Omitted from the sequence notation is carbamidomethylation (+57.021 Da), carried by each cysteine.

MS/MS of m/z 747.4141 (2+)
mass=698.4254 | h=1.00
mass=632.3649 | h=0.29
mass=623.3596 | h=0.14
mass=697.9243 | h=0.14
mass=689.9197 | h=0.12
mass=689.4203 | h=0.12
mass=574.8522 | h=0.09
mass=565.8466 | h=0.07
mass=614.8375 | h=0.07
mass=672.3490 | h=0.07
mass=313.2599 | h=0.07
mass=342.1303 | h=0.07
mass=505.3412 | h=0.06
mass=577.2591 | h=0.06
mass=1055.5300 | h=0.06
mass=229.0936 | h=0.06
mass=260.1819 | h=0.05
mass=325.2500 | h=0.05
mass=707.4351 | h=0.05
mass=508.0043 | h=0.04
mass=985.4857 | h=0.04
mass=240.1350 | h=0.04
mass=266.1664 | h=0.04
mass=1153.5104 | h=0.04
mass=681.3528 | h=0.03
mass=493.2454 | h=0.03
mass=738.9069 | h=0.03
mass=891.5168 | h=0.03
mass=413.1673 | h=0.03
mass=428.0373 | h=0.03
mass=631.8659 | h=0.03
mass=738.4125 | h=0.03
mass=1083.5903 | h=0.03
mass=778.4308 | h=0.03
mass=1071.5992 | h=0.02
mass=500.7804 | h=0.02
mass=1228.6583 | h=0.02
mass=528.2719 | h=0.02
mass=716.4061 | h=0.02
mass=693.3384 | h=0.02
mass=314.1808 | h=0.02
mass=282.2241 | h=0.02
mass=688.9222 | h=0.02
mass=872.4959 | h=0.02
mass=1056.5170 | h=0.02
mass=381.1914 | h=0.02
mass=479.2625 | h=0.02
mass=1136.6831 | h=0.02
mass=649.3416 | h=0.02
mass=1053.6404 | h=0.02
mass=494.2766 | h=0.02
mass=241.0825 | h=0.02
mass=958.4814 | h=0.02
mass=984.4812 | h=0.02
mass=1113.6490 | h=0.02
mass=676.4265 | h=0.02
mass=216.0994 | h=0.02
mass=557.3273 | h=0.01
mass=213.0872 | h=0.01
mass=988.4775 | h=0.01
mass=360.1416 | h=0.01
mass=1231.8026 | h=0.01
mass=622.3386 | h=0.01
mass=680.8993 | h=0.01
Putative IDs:
1. R[Label:13C(6)]R[Label:13C(6)]PT[Phospho]LGVQLDDK[Label:2H(4)]	99%
Calculated mass: 1492.8104 Da; Explained intensity: 51%; Cleavages seen: 8 of 11; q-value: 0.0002; Organism: Homo sapiens; Neutral mass: 1492.814 Da
Assignments:
mass=698.4254 | h=1.00 | label=p-H3PO4++
mass=632.3649 | h=0.29 | label=unknown
mass=623.3596 | h=0.14 | label=b11-H3PO4++
mass=697.9243 | h=0.14 | label=unknown
mass=689.9197 | h=0.12 | label=unknown
mass=689.4203 | h=0.12 | label=unknown
mass=574.8522 | h=0.09 | label=unknown
mass=565.8466 | h=0.07 | label=b10-H3PO4++
mass=614.8375 | h=0.07 | label=b10++
mass=672.3490 | h=0.07 | label=b11++
mass=313.2599 | h=0.07 | label=unknown
mass=342.1303 | h=0.07 | label=unknown
mass=505.3412 | h=0.06 | label=b4-H3PO4
mass=577.2591 | h=0.06 | label=unknown
mass=1055.5300 | h=0.06 | label=unknown
mass=229.0936 | h=0.06 | label=unknown
mass=260.1819 | h=0.05 | label=int(R[Label:13C(6)]P)
mass=325.2500 | h=0.05 | label=b2
mass=707.4351 | h=0.05 | label=unknown
mass=508.0043 | h=0.04 | label=unknown
mass=985.4857 | h=0.04 | label=unknown
mass=240.1350 | h=0.04 | label=unknown
mass=266.1664 | h=0.04 | label=y2
mass=1153.5104 | h=0.04 | label=unknown
mass=681.3528 | h=0.03 | label=unknown
mass=493.2454 | h=0.03 | label=unknown
mass=738.9069 | h=0.03 | label=p-NH3++
mass=891.5168 | h=0.03 | label=y8
mass=413.1673 | h=0.03 | label=unknown
mass=428.0373 | h=0.03 | label=unknown
mass=631.8659 | h=0.03 | label=unknown
mass=738.4125 | h=0.03 | label=p-H2O++
mass=1083.5903 | h=0.03 | label=unknown
mass=778.4308 | h=0.03 | label=y7
mass=1071.5992 | h=0.02 | label=y10-H3PO4
mass=500.7804 | h=0.02 | label=b8++
mass=1228.6583 | h=0.02 | label=b10
mass=528.2719 | h=0.02 | label=unknown
mass=716.4061 | h=0.02 | label=b5
mass=693.3384 | h=0.02 | label=unknown
mass=314.1808 | h=0.02 | label=unknown
mass=282.2241 | h=0.02 | label=unknown
mass=688.9222 | h=0.02 | label=unknown
mass=872.4959 | h=0.02 | label=b7
mass=1056.5170 | h=0.02 | label=unknown
mass=381.1914 | h=0.02 | label=y3
mass=479.2625 | h=0.02 | label=unknown
mass=1136.6831 | h=0.02 | label=unknown
mass=649.3416 | h=0.02 | label=unknown
mass=1053.6404 | h=0.02 | label=unknown
mass=494.2766 | h=0.02 | label=y4
mass=241.0825 | h=0.02 | label=unknown
mass=958.4814 | h=0.02 | label=unknown
mass=984.4812 | h=0.02 | label=unknown
mass=1113.6490 | h=0.02 | label=b9
mass=676.4265 | h=0.02 | label=unknown
mass=216.0994 | h=0.02 | label=unknown
mass=557.3273 | h=0.01 | label=b9++
mass=213.0872 | h=0.01 | label=unknown
mass=988.4775 | h=0.01 | label=unknown
mass=360.1416 | h=0.01 | label=unknown
mass=1231.8026 | h=0.01 | label=unknown
mass=622.3386 | h=0.01 | label=y5
mass=680.8993 | h=0.01 | label=unknown

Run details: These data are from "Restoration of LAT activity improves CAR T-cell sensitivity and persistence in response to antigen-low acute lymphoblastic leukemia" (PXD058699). The sample under study is from Homo sapiens. Conditions of this sample: strain: Jurkat (CD22BBz CAR clone) co-incubated with NALM6; material: cells; time: 15 min co-incubation; extract: phosphopeptides (TiO2 and Fe-NTA enrichment); fraction: high pH fraction 11. Peptides were generated by digestion with trypsin. Peptides were fragmented with HCD and the spectra were recorded on Q Exactive HF-X.